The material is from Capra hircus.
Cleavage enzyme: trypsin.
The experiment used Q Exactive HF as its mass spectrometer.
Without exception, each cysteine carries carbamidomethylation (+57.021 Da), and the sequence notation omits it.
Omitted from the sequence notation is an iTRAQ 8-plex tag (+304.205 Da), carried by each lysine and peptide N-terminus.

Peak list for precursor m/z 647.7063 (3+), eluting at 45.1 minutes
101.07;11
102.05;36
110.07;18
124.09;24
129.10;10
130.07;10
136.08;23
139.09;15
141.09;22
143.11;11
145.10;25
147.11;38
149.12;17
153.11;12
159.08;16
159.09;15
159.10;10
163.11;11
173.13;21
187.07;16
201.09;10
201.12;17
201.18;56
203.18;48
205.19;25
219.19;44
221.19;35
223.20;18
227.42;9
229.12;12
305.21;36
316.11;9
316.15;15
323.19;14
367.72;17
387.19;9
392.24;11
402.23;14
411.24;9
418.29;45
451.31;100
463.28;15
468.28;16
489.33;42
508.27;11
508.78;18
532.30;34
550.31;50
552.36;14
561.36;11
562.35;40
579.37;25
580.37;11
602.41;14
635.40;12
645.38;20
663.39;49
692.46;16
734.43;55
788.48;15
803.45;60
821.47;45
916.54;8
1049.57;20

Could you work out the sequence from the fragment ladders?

With a charge of 3+, the precursor at m/z 647.7063 amounts to 1940.097 Da as a neutral molecule.

From a start of water plus a proton (19.018), the y ions read from the C-terminal end:
y1 451.31: +432.29 = K(+304.21)
y2 579.37: +128.06 = Q
y3 692.46: +113.09 = L/I
Intact peptide (MH+) less the final y ion: 1248.64 = a gap, left open

Start at 1.007 (a proton) and follow the b series from the N-terminus:
b1 392.24: +391.23 = S with the terminal +304.21
b2 463.28: +71.04 = A
b3 550.31: +87.03 = S
b4 663.39: +113.08 = L/I
b5 734.43: +71.04 = A
b6 821.47: +87.04 = S
b8 1049.57: +228.10 = a gap that may be D + L/I, or E + V, or M + P, or N + N (this step gives no order)

Between the cleavages of b 1049.57 and y 692.46, by the precursor mass: 200.08 = a gap that may be A + E (this step gives no order)

These singly charged ions give only part of the sequence: SASLAS[gap 228.10][gap 200.08]LQK. Mass does not tell L from I, so L stands for either.

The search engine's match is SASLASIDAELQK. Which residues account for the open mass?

ID weighs 228.111, for the gap of 228.10.
AE weighs 200.080, for the gap of 200.08.
Peptide mass: 1940.104 Da (calculated).

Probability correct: 99%
Identified fragments:
- 451.31: y1
- 579.37: y2
- 692.46: y3
- 392.24: b1
- 463.28: b2
- 550.31: b3
- 663.39: b4
- 734.43: b5
- 821.47: b6
- 1049.57: b8
- 561.36: y2-H2O
- 562.35: y2-NH3
- 532.30: b3-H2O
- 645.38: b4-H2O
- 803.45: b6-H2O
- 916.54: b7-H2O
- 635.40: a4
- 316.11: int(DAE)
- 387.19: int(ASID)
- 101.07: imm Q
- 102.05: imm E
- 305.21: intact tag